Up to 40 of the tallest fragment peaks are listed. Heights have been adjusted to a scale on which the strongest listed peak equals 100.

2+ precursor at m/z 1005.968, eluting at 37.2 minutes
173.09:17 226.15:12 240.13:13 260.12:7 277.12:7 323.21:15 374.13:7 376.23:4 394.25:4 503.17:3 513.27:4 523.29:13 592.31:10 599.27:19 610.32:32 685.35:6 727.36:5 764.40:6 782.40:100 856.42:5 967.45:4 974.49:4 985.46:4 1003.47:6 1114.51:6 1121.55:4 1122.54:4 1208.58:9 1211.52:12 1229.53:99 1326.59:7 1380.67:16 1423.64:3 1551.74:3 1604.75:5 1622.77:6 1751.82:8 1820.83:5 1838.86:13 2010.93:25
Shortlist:
  [Gln->pyro-Glu]-QDFEKPKEEDPPKAESPG	confident
Molecular formula: C88H131N21O33; Calculated monoisotopic mass: 2009.9218 Da; Matched intensity: 89%; Species: Homo sapiens; Order taken from the database: Q1-F3, P6-K7, P17-G18
Peak assignments: 173.09 = y2 | 226.15 = internal KP | 260.12 = y3 | 277.12 = internal FE | 323.21 = internal PPK | 374.13 = b3 | 394.25 = internal PPKA | 503.17 = b4 | 513.27 = internal PKAES | 523.29 = internal PPKAE | 599.27 = internal PKEED | 610.32 = internal PPKAES | 685.35 = y7 | 764.40 = y8-18 | 782.40 = y8 | 856.42 = b7 | 967.45 = b8-18 | 985.46 = b8 | 1114.51 = b9 | 1211.52 = b10-18 | 1229.53 = b10 | 1326.59 = b11 | 1380.67 = y13 | 1423.64 = b12 | 1551.74 = b13 | 1604.75 = b14-18 | 1622.77 = b14 | 1751.82 = b15 | 1820.83 = b16-18 | 1838.86 = b16 | 2010.93 = precursor

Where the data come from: Sample organism: Homo sapiens. Conditions of this sample: material: tooth enamel (archaeological remains). The peptides were analyzed without enzymatic digestion. The experiment used Q Exactive as its mass spectrometer.